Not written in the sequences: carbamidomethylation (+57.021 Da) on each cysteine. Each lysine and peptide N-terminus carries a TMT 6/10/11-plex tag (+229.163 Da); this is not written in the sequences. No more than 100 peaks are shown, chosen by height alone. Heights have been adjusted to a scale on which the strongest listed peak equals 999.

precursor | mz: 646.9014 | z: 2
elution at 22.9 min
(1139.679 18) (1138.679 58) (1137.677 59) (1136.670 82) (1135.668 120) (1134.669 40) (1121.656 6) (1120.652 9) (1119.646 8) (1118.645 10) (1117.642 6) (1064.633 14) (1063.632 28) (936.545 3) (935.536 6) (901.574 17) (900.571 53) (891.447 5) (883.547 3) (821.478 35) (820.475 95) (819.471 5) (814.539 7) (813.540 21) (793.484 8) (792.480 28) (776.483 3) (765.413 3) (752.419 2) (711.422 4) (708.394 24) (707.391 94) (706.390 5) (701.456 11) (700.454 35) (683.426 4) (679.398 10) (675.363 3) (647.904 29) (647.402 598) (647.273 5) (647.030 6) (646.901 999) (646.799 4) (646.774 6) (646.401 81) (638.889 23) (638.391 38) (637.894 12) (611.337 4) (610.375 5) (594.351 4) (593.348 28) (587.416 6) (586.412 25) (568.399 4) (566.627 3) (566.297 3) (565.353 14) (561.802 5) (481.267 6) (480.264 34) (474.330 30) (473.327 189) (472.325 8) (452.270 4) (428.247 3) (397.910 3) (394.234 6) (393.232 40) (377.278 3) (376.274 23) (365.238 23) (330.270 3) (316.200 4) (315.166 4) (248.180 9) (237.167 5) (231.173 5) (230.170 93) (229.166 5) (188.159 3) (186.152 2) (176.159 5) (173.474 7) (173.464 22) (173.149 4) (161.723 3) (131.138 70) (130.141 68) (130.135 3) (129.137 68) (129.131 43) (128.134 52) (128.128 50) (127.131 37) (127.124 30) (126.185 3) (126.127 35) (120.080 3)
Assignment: YSLNLPK
ID confidence: 99%
Elemental formula: C55[13C]8H103N11[15N]2O15 | Cleavages seen: 6 of 6 | Source protein: 3-isopropylmalate dehydrogenase (CTHT_0023800, G0S522) | Residues: 1104-1110 | Organism: Chaetomium thermophilum | Observed mass: 1291.788 Da | Order not shown by the fragments: none
Peak annotations: 646.90 parent 2+, 647.40 parent 2+ isotope, 473.33 y2, 820.48 b5, 707.39 b4, 230.17 tag ion, 131.14 reporter ion, 130.14 reporter ion, 129.14 reporter ion, 900.57 y6, 128.13 reporter ion, 128.13 reporter ion, 129.13 reporter ion, 393.23 b1, 638.39 parent-NH3 2+, 127.13 reporter ion, 126.13 reporter ion, 821.48 b5 isotope, 700.45 y4, 480.26 b2, 127.12 reporter ion, 474.33 y2 isotope, 647.90 parent 2+ 2nd isotope, 792.48 a5, 593.35 b3, 586.41 y3, 708.39 b4 isotope, 365.24 a1, 638.89 parent-NH3 2+ isotope, 376.27 y1, 813.54 y5, 901.57 y6 isotope, 565.35 a3, 637.89 parent-H2O 2+, 701.46 y4 isotope, 679.40 a4, 793.48 a5 isotope, 814.54 y5 isotope, 394.23 b1 isotope, 587.42 y3 isotope, 481.27 b2 isotope, 231.17 tag ion isotope, 452.27 a2, 568.40 y3-H2O, 594.35 b3 isotope, 683.43 y4-NH3, 315.17 internal SLN, 130.14 reporter ion, 883.55 y6-NH3, 377.28 y1 isotope, 428.25 internal SLNL

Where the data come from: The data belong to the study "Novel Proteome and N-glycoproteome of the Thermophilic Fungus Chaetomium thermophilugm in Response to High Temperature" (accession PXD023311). Species sampled: Thermochaetoides thermophila. Sample details: strain: CGMCC 3.17990; material: mycelium; medium: CCM medium; time: 3 days growth; temperature: 30, 50 and 55 °C mixed in one TMT set; fraction: 6. For digestion, trypsin was used. Spectra from Q Exactive Plus, fragmentation method HCD.